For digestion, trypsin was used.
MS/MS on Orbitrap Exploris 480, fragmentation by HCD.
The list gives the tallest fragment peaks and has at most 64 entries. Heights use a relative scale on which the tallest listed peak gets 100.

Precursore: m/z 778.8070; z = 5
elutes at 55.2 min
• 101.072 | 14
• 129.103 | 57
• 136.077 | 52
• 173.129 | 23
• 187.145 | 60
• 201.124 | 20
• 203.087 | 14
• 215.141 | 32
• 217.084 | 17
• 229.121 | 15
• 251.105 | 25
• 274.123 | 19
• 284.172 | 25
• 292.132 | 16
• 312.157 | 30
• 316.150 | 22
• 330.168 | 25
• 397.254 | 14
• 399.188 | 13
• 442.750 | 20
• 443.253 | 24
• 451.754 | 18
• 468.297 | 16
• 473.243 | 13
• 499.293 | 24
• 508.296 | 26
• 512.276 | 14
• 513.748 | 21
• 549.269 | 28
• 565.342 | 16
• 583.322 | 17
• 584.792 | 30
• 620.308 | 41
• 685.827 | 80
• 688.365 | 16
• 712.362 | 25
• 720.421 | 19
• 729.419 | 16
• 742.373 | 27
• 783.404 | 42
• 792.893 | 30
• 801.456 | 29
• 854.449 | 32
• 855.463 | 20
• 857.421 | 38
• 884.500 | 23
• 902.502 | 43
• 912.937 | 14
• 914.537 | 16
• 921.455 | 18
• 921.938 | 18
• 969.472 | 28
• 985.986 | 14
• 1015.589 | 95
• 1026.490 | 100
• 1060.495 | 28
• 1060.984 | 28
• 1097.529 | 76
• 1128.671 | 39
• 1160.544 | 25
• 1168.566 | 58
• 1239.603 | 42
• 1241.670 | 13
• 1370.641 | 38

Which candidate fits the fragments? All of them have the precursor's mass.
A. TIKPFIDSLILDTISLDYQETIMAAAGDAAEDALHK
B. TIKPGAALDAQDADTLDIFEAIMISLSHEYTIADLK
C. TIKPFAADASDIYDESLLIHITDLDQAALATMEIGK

TIKPFIDSLILDTISLDYQETIMAAAGDAAEDALHK, option A.

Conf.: confident, 99%
Marked peaks:
101.072 → imm. Q
129.103 → y1-H2O
136.077 → imm. Y
173.129 → int(SL-CO)
187.145 → a2
201.124 → int(SL)
203.087 → int(MA)
215.141 → b2
217.084 → int(DT)
229.121 → int(ID)
274.123 → int(MAA)
284.172 → y2
292.132 → int(YQ)
312.157 → int(LDT-H2O)
316.150 → int(IDS)
330.168 → int(LDT)
397.254 → y3
442.750 → b8-H2O 2+
443.253 → int(ILDT)
451.754 → b8 2+
468.297 → y4
473.243 → int(PFID)
499.293 → b9-H2O 2+
508.296 → b9 2+
513.748 → y10 2+
549.269 → y11 2+
583.322 → y5
584.792 → y12 2+
620.308 → y13 2+
685.827 → y14 2+
712.362 → y6
720.421 → b13-H2O 2+
729.419 → b13 2+
742.373 → y15 2+
783.404 → y7
792.893 → y16 2+
854.449 → y8
857.421 → y17 2+
884.500 → b8-H2O
902.502 → b8
912.937 → y18-NH3 2+
921.455 → y18 2+
969.472 → y9
1015.589 → b9
1026.490 → y10
1060.495 → y20 2+
1097.529 → y11
1128.671 → b10
1160.544 → y22 2+
1168.566 → y12
1239.603 → y13
1370.641 → y14